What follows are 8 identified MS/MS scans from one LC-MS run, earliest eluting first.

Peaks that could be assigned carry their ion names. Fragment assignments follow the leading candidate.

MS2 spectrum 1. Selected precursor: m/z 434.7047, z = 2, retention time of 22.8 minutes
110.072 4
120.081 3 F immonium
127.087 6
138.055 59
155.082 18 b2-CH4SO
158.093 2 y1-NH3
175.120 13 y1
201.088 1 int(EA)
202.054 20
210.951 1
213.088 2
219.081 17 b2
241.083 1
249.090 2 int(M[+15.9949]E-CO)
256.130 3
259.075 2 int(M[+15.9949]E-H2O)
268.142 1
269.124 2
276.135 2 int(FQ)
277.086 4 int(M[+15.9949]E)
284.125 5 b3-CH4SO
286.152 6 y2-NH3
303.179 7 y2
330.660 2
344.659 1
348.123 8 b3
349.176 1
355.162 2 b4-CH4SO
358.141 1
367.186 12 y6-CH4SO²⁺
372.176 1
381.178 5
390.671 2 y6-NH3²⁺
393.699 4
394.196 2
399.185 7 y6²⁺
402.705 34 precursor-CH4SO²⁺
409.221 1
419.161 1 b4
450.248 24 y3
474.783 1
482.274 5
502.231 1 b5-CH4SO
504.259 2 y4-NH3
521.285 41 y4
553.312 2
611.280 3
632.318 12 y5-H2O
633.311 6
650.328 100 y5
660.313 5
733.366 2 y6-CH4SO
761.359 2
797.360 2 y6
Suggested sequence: AM[+15.9949]EAFQR
Certainty: confident, 99%
Monoisotopic mass: 867.3909 Da
Bonds covered: 6 of 6
Organism: Homo sapiens

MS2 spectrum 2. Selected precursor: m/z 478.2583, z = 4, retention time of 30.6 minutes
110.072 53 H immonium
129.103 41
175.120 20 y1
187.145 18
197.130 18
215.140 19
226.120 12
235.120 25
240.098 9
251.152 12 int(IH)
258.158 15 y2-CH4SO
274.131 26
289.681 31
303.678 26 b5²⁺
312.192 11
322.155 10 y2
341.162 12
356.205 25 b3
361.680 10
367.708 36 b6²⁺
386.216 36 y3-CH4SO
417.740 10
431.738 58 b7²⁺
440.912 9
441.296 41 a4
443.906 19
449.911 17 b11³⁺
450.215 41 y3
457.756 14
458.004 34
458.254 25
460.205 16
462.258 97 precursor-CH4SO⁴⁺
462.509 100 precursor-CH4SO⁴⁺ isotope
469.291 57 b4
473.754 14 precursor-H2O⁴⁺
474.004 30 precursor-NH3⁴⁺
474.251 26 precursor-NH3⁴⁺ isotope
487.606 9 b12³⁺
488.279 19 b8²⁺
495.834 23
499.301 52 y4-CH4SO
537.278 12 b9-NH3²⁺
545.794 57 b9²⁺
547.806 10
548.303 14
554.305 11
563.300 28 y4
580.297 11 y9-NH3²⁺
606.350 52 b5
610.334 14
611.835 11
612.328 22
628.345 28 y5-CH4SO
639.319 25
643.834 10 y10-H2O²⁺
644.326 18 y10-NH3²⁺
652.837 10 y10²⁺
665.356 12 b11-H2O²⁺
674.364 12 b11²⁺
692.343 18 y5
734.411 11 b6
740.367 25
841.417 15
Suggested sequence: RAQIHQQIDKELQM[+15.9949]R
Certainty: confident, 99%
Monoisotopic mass: 1908.9952 Da
Bonds covered: 12 of 14
Organism: Homo sapiens

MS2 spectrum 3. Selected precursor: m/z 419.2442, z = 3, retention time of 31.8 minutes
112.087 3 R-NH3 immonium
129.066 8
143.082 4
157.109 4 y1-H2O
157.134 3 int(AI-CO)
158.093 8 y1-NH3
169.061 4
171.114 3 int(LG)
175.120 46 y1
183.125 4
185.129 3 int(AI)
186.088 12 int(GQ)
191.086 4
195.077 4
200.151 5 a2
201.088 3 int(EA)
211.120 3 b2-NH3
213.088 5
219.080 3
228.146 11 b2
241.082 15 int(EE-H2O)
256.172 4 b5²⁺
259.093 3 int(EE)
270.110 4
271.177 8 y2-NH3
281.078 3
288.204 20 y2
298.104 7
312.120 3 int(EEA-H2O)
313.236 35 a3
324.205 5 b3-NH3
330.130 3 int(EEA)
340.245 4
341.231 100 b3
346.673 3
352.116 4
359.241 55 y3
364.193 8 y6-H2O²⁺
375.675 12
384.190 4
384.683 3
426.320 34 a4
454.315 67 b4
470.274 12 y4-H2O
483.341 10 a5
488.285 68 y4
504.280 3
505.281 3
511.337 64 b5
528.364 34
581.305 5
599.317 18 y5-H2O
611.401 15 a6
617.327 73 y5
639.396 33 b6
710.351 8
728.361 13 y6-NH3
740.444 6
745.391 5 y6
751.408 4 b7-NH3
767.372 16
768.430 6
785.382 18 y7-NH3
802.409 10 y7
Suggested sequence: RAILGQEEALR
Certainty: confident, 99%
Monoisotopic mass: 1254.7044 Da
Bonds covered: 9 of 10
Organism: Homo sapiens

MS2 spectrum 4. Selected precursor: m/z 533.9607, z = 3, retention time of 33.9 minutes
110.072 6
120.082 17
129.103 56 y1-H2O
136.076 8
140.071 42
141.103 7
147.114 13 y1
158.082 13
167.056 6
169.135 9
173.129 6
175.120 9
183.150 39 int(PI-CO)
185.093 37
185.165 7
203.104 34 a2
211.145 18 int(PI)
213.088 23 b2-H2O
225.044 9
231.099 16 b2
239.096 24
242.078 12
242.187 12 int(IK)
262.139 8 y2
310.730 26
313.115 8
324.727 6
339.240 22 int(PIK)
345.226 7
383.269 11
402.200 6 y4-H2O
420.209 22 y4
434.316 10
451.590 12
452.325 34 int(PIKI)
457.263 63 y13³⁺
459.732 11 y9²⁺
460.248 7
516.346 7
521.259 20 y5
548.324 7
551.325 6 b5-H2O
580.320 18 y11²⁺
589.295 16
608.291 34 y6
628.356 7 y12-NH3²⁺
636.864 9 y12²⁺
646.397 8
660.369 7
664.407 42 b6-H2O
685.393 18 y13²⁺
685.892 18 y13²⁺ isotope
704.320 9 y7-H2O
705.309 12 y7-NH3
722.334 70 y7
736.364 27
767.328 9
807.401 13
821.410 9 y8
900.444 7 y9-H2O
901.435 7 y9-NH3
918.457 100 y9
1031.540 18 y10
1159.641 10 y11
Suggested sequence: ETPIKIPVNSTGTDK
Certainty: confident, 99%
Monoisotopic mass: 1598.8516 Da
Bonds covered: 12 of 14
Organism: Homo sapiens

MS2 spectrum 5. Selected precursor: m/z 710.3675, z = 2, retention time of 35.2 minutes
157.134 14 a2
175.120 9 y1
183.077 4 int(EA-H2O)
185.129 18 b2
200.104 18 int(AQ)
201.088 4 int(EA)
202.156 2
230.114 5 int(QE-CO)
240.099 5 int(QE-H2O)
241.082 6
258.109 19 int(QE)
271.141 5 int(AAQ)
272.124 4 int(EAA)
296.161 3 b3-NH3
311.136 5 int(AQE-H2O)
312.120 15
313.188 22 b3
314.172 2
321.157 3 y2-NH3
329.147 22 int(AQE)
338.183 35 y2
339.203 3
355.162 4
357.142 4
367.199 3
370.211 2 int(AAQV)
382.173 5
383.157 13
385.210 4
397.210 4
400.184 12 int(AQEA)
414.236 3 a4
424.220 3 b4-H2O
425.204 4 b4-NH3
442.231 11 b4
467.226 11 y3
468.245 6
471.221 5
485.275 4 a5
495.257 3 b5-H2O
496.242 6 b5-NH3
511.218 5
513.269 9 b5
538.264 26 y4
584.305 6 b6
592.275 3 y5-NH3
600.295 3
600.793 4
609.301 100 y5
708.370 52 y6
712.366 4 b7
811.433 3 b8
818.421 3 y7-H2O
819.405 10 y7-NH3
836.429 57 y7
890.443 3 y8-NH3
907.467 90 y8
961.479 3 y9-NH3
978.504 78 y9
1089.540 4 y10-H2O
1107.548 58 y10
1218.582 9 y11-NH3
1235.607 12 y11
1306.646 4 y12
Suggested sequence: LAQEAAQVAAEYR
Certainty: confident, 99%
Monoisotopic mass: 1418.7154 Da
Bonds covered: 12 of 12
Organism: Homo sapiens

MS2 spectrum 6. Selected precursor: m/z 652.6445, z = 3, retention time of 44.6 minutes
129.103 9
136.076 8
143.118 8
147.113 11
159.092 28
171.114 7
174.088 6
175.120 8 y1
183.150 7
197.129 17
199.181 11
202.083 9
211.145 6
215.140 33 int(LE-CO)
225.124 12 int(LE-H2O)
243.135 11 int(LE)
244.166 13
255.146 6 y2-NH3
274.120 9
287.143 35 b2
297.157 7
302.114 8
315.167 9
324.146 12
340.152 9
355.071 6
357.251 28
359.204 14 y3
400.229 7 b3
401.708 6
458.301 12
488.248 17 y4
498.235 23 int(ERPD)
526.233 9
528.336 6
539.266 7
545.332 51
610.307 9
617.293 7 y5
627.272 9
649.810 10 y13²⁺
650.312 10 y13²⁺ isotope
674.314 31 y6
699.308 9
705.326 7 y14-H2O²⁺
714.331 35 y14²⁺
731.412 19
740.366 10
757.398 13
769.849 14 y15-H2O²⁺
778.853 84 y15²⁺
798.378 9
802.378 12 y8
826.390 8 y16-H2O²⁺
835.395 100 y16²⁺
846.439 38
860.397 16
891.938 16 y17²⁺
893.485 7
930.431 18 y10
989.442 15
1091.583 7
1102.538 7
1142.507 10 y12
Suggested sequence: [+42.0106]-MILEERPDGAGAGEESPR
Certainty: confident, 99%
Monoisotopic mass: 1954.9055 Da
Bonds covered: 13 of 17
Organism: Homo sapiens

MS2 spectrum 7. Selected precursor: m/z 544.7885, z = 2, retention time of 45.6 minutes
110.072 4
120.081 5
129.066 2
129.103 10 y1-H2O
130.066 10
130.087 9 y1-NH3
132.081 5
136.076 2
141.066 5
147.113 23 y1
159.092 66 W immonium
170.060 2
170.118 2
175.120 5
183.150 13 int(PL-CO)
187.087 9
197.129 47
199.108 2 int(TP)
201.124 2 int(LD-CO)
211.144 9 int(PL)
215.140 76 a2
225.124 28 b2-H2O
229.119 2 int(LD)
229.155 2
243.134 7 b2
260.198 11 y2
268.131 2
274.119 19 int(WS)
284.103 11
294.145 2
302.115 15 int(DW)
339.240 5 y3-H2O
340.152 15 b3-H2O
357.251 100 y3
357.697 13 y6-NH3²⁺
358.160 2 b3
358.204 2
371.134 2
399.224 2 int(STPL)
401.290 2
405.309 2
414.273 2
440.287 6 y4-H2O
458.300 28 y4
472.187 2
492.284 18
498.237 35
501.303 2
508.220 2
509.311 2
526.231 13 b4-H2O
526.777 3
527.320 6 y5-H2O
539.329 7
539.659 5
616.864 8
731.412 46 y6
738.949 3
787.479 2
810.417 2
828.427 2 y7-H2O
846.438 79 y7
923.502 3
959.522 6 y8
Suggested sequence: ELDWSTPLK
Certainty: confident, 99%
Monoisotopic mass: 1087.5550 Da
Bonds covered: 7 of 8
Organism: Homo sapiens

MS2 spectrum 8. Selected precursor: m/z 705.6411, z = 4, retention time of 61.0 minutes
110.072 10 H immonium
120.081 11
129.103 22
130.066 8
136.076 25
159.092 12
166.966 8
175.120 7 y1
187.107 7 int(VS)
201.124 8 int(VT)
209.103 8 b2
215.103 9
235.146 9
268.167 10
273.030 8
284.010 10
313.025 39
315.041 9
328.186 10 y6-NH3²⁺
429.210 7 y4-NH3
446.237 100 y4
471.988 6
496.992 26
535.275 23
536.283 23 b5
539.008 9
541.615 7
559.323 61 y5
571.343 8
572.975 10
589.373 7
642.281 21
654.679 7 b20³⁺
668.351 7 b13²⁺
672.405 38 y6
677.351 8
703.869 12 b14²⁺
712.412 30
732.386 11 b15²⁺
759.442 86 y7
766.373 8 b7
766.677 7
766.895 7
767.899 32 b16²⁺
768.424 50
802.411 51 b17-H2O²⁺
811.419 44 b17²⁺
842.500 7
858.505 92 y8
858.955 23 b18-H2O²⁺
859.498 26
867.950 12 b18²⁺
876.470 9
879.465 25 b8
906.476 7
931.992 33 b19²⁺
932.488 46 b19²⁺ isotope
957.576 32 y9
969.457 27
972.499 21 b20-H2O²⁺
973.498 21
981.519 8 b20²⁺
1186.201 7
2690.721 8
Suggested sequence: HAEVVTELKAAGEAGASLQVVSLLPSSR
Certainty: confident, 99%
Monoisotopic mass: 2818.5189 Da
Bonds covered: 17 of 27
Organism: Homo sapiens

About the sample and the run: In terms of species, the sample is from Homo sapiens. Proteolysis was carried out with trypsin. Peptides were fragmented with HCD.